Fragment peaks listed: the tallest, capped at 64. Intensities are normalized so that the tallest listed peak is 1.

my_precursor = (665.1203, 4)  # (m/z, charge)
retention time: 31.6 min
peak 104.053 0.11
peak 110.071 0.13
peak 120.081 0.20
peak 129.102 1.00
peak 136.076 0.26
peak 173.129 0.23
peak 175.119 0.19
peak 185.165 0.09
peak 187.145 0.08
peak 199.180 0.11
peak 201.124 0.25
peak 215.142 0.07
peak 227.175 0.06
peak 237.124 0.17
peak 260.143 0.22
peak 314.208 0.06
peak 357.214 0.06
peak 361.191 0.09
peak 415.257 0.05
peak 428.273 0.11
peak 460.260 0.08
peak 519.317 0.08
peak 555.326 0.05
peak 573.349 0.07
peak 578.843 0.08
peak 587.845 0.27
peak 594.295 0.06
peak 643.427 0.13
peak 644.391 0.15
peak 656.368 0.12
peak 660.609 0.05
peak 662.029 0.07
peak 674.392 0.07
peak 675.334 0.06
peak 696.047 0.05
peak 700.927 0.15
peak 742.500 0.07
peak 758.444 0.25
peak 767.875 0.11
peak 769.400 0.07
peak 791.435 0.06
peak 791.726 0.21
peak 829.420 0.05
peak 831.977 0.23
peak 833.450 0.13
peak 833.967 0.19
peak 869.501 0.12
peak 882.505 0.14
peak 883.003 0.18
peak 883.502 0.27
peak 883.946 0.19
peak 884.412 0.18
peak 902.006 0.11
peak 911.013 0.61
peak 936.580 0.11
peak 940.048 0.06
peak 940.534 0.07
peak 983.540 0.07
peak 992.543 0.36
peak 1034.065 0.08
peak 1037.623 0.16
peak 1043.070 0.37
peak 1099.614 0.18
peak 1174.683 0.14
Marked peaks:
y16(2+) 911.01
y18(2+) 1043.07
y17(2+) 992.54
y10(2+) 587.85
y15(2+) iso2 883.50
imm. Y 136.08
y13(2+) 758.44
int TV 201.12
y14(2+) 831.98
int TV-CO 173.13
b2 260.14
imm. F 120.08
y1 175.12
y15(2+) iso1 883.00
y19(2+) 1099.61
y9 1037.62
y11(2+) 644.39
y12(2+) 700.93
y10 1174.68
y15(2+) 882.51
imm. H 110.07
y5 643.43
y8 936.58
imm. M 104.05
int LL-CO 199.18
y16-H2O(2+) 902.01
b3 361.19
y9(2+) 519.32
y10-H2O(2+) 578.84
y18-H2O(2+) 1034.07
b4 460.26
y6 742.50
b6 674.39
y17-H2O(2+) 983.54
y17(3+) 662.03
b5 573.35
int TVI 314.21
int LL 227.18
int TVIT 415.26
Assignment: MKTVITYGTFDLLHTGHVNLLKR (confidence 99%)
Mods: none; Theoretical neutral mass: 2656.4523 Da; Error: -0.1 ppm; Intensity explained: 65%; Bonds covered: 17 of 22; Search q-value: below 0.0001; Protein's organism: Akkermansia muciniphila

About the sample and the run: The sample material stems from Akkermansia muciniphila ATCC BAA-835. Recorded for this sample: strain: MucT (ATCC BAA-835); material: cells; medium: basal medium; treatment: vehicle control; time: 12 h. Digestion was done with trypsin. Spectra were acquired by HCD fragmentation; the instrument was Orbitrap Exploris 480.